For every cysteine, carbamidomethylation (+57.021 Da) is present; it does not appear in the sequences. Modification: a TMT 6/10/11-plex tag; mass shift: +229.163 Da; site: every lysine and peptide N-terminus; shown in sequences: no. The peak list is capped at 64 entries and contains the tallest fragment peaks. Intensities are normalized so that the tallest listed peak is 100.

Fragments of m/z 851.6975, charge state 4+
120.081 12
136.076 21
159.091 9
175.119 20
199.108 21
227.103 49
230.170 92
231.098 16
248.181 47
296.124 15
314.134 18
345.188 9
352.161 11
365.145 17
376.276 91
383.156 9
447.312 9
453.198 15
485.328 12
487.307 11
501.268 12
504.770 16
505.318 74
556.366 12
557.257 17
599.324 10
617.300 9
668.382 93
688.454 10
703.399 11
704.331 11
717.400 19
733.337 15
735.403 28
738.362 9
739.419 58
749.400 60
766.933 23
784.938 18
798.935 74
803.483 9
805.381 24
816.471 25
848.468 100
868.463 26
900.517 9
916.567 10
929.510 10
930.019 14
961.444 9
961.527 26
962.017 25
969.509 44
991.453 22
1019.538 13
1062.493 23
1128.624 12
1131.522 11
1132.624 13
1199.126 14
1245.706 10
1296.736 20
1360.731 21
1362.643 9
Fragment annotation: 136.076 [imm. Y] | 199.108 [int. PE-CO] | 227.103 [int. PE] | 230.170 [tag ion] | 231.098 [int. TE] | 296.124 [int. PES-H2O] | 314.134 [int. PES] | 352.161 [int. DHV] | 376.276 [y1] | 453.198 [int. PEPE] | 485.328 [b3] | 487.307 [y2-H2O] | 505.318 [y2] | 556.366 [b4] | 668.382 [y3] | 739.419 [y4] | 749.400 [b13^2] | 798.935 [b14^2] | 848.468 [b15^2] | 868.463 [y5] | 969.509 [y6] | 1019.538 [b9] | 1132.624 [b10] | 1245.706 [b11] | 1296.736 [b12-CH4SO] | 1360.731 [b12]
Proposed sequence: AALAGGTTM[Oxidation]IIDHVVPEPESSLTEAYEK
Confidence: 0.99
Mods: oxidation on M9 | Elemental formula: C144[13C]8H245N33[15N]2O50S | Source protein: Dihydropyrimidinase-related protein 3 (DPYSL3, Q14195) | Location: 95-122 | Observed mass: 3402.761 Da | Order not shown by the fragments: A1-L3, G5-M9, P16-L22

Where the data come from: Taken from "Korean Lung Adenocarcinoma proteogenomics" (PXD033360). organism=Homo sapiens. Recorded for this sample: material: lung tissue; clinical group: never-smoker lung adenocarcinoma without EGFR or ALK alteration; extract: tryptic peptides, high-pH reversed-phase fraction, global proteome; fraction: 7. Digestion: trypsin. Instrument: Q Exactive; fragmentation: HCD.